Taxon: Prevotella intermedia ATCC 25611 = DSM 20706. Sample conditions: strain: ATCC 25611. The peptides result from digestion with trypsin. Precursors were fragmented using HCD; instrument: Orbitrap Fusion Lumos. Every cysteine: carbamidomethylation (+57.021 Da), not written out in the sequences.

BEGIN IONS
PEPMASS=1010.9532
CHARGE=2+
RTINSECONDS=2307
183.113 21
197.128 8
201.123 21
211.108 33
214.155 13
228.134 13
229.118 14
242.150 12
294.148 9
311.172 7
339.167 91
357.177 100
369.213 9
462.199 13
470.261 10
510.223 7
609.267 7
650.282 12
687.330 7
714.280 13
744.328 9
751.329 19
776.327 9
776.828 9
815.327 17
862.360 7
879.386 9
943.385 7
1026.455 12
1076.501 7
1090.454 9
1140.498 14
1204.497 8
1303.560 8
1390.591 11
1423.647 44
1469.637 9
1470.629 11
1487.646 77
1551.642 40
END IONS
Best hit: EVQLPSYNFQTGM[Oxidation]SEM[Oxidation]K, 99%
Chemical formula: C86H133N21O31S2 | Monoisotopic mass: 2019.8918 Da | Precursor error: +0.0 ppm | Intensity explained: 83% | Bonds covered: 10 of 16 | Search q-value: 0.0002 | Neutral mass: 2019.892 Da | Order not shown by the fragments: E1-V2, P5-Y7, G12-M13, S14-E15, M16-K17
Identified fragments: b3 = 357.177; b3-18 = 339.167; y13-64 = 1487.646; y13 = 1551.642; b2-18 = 211.108; a2 = 201.123; y7-64 = 751.329; y7 = 815.327; b2 = 229.118; y10-64 = 1140.498; int(VQ) = 228.134; y6 = 714.280; int(QL-28) = 214.155; int(PSYN) = 462.199; y9-64 = 1026.455; y6-64 = 650.282; int(QL) = 242.150; y12-64 = 1390.591; b4 = 470.261; y13^2 isotope = 776.828; y2 = 294.148; y13-64^2 = 744.328; y9 = 1090.454; y13^2 = 776.327; y8-64 = 879.386; y10 = 1204.497; y11-64 = 1303.560; y4 = 510.223; int(PSYNF) = 609.267; y8 = 943.385